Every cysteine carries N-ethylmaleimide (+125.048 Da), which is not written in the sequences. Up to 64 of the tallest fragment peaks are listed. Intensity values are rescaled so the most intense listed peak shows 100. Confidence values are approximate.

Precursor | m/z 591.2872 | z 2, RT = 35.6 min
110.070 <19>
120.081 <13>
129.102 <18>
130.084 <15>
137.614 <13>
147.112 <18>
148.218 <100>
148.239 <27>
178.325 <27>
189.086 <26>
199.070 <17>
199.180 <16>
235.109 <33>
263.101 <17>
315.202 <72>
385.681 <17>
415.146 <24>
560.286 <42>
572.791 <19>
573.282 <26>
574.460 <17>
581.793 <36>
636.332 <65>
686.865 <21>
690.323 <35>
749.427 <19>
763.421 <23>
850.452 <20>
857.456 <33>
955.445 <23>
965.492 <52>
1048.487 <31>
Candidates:
* DTDTLSAYPAK, 99%
Mods: none; Calculated monoisotopic mass: 1180.5612 Da; Error: -1.1 ppm; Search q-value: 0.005; Protein match: Serine/threonine-protein kinase (FGENESH: predicted gene_2.244, A0A0K3C6A6); Protein's organism: Rhodotorula toruloides; Order not fixed by the main ion series: D1-T2, S6-Y8, P9-A10
Fragment annotation: 147.11 (y1); 315.20 (y3); 636.33 (y6); 749.43 (y7); 850.45 (y8); 965.49 (y9); 129.10 (y1-H2O); 130.08 (y1-NH3); 199.07 (b2-H2O); 415.15 (b4-H2O); 189.09 (a2)

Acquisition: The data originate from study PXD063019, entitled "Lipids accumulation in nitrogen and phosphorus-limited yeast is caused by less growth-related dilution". Organisms in this study: Yarrowia lipolytica and Rhodotorula toruloides. Conditions of this sample: strain: IFO0880; material: cells; method: label-free data-dependent acquisition, Orbitrap Fusion Lumos. The peptides come from proteins digested with trypsin. The peptide ions were fragmented by HCD.